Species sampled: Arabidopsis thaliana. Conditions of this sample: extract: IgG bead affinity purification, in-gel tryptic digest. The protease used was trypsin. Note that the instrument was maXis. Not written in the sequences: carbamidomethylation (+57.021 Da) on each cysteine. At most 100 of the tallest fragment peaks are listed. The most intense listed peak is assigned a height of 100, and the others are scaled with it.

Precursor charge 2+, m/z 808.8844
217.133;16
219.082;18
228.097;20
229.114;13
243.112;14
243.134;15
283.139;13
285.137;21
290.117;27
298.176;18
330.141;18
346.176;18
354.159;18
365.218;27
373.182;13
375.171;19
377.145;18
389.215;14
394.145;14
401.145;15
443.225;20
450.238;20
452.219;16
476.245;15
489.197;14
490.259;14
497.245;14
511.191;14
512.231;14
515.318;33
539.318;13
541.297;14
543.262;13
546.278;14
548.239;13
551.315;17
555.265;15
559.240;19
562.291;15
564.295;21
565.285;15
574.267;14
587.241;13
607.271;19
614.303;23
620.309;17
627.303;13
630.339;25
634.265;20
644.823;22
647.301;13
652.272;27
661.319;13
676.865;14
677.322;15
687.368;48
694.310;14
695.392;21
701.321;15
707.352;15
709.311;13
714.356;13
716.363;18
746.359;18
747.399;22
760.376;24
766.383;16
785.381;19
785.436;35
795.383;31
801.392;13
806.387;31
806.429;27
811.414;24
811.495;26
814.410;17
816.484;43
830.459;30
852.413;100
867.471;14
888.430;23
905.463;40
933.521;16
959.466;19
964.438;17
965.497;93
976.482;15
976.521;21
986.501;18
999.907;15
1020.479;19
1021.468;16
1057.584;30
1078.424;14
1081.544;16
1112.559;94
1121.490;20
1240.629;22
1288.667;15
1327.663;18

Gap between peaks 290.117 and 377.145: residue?
They sit 87.028 apart, and that matches serine (S) (residue mass 87.032).

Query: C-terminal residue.
It is lysine (K).

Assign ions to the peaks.
365.218 (y3); 551.315 (y5); 795.383 (y7); 852.413 (y8); 965.497 (y9); 1112.559 (y10); 1240.629 (y11); 1327.663 (y12); 219.082 (b2); 290.117 (b3); 377.145 (b4); 652.272 (b6); 634.265 (b6-H2O); 389.215 (internal QFL)

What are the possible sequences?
{"SMASQFLGDESVFAK": "firm, 99%"}

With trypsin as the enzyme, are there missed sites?
None.

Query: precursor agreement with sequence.
Referenced to the computed m/z of 808.8849, the error is -0.6 ppm.

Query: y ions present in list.
y3, y5, y7, y8, y9, y10, y11 and y12.